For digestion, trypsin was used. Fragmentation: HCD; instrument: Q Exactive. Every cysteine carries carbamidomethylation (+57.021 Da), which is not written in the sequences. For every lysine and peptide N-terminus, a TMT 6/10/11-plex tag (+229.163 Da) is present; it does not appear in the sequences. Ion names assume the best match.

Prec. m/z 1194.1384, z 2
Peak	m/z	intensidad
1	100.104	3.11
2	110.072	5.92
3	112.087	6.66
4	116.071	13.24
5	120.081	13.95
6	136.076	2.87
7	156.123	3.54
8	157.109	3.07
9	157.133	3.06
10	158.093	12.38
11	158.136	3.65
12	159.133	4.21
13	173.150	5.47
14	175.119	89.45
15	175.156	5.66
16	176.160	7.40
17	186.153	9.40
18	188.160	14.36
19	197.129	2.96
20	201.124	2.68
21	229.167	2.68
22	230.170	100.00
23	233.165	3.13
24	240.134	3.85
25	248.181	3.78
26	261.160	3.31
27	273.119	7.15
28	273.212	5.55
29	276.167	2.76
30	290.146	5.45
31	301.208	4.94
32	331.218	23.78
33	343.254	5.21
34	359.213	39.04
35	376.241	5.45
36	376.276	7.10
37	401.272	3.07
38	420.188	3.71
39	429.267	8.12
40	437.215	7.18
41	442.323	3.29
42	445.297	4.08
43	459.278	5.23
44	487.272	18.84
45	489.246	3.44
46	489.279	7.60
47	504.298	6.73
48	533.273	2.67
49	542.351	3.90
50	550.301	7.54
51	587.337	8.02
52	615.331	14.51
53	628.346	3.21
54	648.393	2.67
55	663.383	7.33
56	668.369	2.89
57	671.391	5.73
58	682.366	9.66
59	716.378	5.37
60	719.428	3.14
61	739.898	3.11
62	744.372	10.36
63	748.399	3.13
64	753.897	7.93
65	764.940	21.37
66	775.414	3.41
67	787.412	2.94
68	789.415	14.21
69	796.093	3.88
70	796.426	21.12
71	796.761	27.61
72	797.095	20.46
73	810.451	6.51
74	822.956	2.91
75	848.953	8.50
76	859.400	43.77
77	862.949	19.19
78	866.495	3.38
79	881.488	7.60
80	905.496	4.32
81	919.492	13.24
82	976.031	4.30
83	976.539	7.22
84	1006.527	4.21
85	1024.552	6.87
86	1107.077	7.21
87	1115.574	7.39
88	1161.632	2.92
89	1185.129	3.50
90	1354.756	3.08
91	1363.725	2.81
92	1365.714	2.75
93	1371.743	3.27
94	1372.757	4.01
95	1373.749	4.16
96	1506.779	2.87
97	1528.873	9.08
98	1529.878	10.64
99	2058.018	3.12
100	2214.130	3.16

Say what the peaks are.
y_1 = 175.119; y_2 = 290.146; y_3 = 437.215; y_4 = 550.301; y_5 = 663.383; y_6 = 810.451; y_7 = 881.488; y_8 = 1024.552; y_10 = 1528.873; y_10^2+ = 764.940; b_1 = 359.213; b_2 = 487.272; b_3 = 615.331; b_4 = 744.372; b_5 = 859.400; b_7 = 1363.725; b_7^2+ = 682.366; b_8 = 1506.779; b_8^2+ = 753.897; b_9^2+ = 789.415; b_10^2+ = 862.949; b_11^2+ = 919.492; b_12^2+ = 976.031; b_14^2+ = 1107.077; y_1-H2O = 157.109; y_1-NH3 = 158.093; y_2-NH3 = 273.119; y_3-NH3 = 420.188; y_4-NH3 = 533.273; y_8-H2O = 1006.527; a_1 = 331.218; a_2 = 459.278; a_3 = 587.337; a_4 = 716.378; p-H2O^2+ = 1185.129; int FL-CO = 233.165; int FL = 261.160; int FKE(me) = 648.393; int FKE(me)A = 719.428; immonium R-NH3 = 112.087; immonium F = 120.081; cleaved tag = 230.170; b_12^2+ 13C = 976.539; y_10 13C = 1529.878

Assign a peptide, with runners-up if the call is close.
EQQEDFKE(me)AFLLFDR
Chance of being right: 90%

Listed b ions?
b1, b2, b3, b4, b5, b7, b8, b9, b10, b11, b12 and b14.